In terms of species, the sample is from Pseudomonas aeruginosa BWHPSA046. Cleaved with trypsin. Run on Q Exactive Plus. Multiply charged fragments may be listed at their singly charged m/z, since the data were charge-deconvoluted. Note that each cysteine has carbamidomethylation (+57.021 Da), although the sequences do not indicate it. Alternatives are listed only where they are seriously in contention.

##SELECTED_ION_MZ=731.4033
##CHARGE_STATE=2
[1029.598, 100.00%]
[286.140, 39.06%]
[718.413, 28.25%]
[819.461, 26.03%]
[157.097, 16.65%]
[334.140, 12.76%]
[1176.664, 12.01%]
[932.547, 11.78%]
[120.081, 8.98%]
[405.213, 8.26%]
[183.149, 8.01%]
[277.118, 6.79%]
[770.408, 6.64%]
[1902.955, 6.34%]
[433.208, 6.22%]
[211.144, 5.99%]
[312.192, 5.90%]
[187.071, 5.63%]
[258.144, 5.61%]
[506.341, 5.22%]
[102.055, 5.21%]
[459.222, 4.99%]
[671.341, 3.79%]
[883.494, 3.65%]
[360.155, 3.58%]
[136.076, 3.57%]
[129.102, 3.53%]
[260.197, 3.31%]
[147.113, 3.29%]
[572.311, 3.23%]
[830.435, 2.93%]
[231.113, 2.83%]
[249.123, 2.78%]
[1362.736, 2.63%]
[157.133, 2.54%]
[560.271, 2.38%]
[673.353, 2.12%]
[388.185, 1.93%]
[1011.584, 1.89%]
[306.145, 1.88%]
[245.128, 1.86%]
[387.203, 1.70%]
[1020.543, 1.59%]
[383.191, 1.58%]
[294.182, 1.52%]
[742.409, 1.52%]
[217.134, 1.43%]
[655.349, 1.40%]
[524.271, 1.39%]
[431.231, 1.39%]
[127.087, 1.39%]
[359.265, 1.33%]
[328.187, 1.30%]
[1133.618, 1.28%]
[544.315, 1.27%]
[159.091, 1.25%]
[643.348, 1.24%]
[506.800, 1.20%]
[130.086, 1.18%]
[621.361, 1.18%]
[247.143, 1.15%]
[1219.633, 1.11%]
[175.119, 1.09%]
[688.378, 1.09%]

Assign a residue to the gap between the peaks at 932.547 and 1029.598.
The spacing of 97.051 matches proline (P), whose residue mass is 97.053.

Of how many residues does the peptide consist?
Residues: 13.

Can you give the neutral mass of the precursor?
1460.792 Da. Working: subtract the proton mass 1.00728 from the m/z, then multiply by 2.

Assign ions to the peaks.
m/z 147.113: y1
m/z 260.197: y2
m/z 359.265: y3
m/z 621.361: y5
m/z 718.413: y6
m/z 819.461: y7
m/z 932.547: y8
m/z 1029.598: y9
m/z 1176.664: y10
m/z 1362.736: y12
m/z 157.097: b2
m/z 286.140: b3
m/z 433.208: b4
m/z 643.348: b6
m/z 130.086: y1-NH3
m/z 1011.584: y9-H2O
m/z 673.353: y12-NH3^2
m/z 129.102: a2
m/z 258.144: a3
m/z 405.213: a4
m/z 183.149: PI-CO internal
m/z 187.071: GE internal
m/z 211.144: PI internal
m/z 217.134: FP-CO internal
m/z 245.128: FP internal
m/z 247.143: FV internal
m/z 249.123: EF-CO internal
m/z 277.118: EF internal
m/z 294.182: PIT-H2O internal
m/z 312.192: PIT internal
m/z 334.140: GEF internal
m/z 360.155: PDF internal
m/z 459.222: PDFV internal
m/z 524.271: PITPD internal
m/z 572.311: PDFVL internal
m/z 671.341: PITPDF internal
m/z 102.055: imm E
m/z 120.081: imm F

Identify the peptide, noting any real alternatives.
VGEFPITPDFVLK
Est. probability: 0.99

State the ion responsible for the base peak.
m/z 1029.598 is due to y9, that is, the last 9 residues (PITPDFVLK), charge 1+.

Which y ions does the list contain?
y1, y2, y3, y5, y6, y7, y8, y9, y10 and y12.

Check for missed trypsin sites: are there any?
It has none.

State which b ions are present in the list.
b2, b3, b4 and b6.